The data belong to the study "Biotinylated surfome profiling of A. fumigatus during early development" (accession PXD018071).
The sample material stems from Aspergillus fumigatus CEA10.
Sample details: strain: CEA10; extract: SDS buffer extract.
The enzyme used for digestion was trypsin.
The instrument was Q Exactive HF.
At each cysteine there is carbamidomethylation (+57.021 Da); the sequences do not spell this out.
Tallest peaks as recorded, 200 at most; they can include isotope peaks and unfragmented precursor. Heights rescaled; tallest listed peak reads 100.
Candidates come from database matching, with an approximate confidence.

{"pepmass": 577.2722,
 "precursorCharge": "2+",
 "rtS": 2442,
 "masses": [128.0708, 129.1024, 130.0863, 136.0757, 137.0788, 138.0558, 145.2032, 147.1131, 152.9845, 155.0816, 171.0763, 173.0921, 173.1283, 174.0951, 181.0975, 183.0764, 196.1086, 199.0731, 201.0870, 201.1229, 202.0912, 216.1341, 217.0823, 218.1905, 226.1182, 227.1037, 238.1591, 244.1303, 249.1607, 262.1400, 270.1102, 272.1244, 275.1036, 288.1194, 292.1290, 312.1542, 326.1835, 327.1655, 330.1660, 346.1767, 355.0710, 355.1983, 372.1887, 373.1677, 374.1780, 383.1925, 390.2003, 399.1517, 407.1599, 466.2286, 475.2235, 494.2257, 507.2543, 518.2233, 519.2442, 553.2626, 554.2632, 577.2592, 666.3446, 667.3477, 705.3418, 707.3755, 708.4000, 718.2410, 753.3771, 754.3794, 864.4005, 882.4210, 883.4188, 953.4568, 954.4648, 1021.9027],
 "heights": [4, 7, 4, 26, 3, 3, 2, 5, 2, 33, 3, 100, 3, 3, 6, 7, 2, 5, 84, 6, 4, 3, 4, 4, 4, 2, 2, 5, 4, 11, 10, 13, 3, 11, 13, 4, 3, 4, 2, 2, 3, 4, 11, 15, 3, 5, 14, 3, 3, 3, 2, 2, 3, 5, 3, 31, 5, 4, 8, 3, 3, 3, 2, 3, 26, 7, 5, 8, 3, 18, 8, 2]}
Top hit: AEAESLYQS[Formyl]K
Confidence: strong
Modifications: formylation on S9 | Calculated mass: 1152.5299 Da | Precursor mass error: -0.0 ppm | Species: Homo sapiens | Measured neutral mass: 1152.530 Da | Residues the ladder does not order: A1-E2
Fragment ions: 129.1024 = y1-18, 130.0863 = y1-17, 136.0757 = imm. Y, 137.0788 = imm. Y isotope, 147.1131 = y1, 173.0921 = a2, 173.1283 = int(SL-28), 174.0951 = a2 isotope, 183.0764 = b2-18, 199.0731 = int(ES-18), 201.0870 = b2, 201.1229 = int(SL), 202.0912 = b2 isotope, 217.0823 = int(ES), 244.1303 = a3, 262.1400 = y2, 270.1102 = int(AES-18), 272.1244 = b3, 288.1194 = int(AES), 292.1290 = int(YQ), 312.1542 = int(ESL-18), 330.1660 = int(ESL), 372.1887 = y3-18, 373.1677 = y3-17, 390.2003 = y3, 407.1599 = int(YQS[Formyl]), 553.2626 = y4, 554.2632 = y4 isotope, 666.3446 = y5, 667.3477 = y5 isotope, 753.3771 = y6, 754.3794 = y6 isotope, 882.4210 = y7, 883.4188 = y7 isotope, 953.4568 = y8, 954.4648 = y8 isotope